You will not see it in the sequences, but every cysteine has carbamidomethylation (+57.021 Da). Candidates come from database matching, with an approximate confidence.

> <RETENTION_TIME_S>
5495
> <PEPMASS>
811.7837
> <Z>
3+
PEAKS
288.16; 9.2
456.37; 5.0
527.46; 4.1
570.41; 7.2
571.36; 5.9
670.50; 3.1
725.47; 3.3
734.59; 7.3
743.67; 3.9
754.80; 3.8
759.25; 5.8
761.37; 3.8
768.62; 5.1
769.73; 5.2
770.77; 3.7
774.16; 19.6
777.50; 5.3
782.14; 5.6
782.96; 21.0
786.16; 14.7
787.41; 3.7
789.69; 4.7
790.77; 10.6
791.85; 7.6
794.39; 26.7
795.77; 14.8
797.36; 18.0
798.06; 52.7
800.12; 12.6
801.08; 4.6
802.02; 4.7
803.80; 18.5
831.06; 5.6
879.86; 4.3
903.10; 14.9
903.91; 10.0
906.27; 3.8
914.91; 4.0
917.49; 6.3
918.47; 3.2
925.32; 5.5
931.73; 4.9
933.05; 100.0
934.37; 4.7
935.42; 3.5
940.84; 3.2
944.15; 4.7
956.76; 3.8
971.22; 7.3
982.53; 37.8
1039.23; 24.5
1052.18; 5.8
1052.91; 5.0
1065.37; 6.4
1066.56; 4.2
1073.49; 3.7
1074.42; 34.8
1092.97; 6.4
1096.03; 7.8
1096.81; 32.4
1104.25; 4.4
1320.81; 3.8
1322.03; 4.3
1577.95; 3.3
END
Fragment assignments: 288.16 -> y2 | 570.41 -> b5 | 670.50 -> y6 | 798.06 -> y15++ | 934.37 -> b9-H2O | 982.53 -> y19++ | 1073.49 -> b21++ | 1096.03 -> y21++
ID: AK(+43.01)DIVPGDIVEIAVGDKVPADIR
How sure: very low
Could also be: (+43.01)-AKDIVPGDIVEIAVGDKVPADIR - very low
These differ only in where the modification sits.
Precursor neutral mass: 2432.329 Da

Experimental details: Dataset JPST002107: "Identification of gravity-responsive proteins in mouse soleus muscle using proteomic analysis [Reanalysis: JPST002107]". The sample originates from Mus musculus. Experimental condition: strain: C57BL/6J; material: soleus muscle; treatment: hindlimb unloading. Proteolysis was carried out with trypsin. The data come from LTQ Orbitrap Elite. Fragment masses are of low resolution, good to about 0.5 m/z.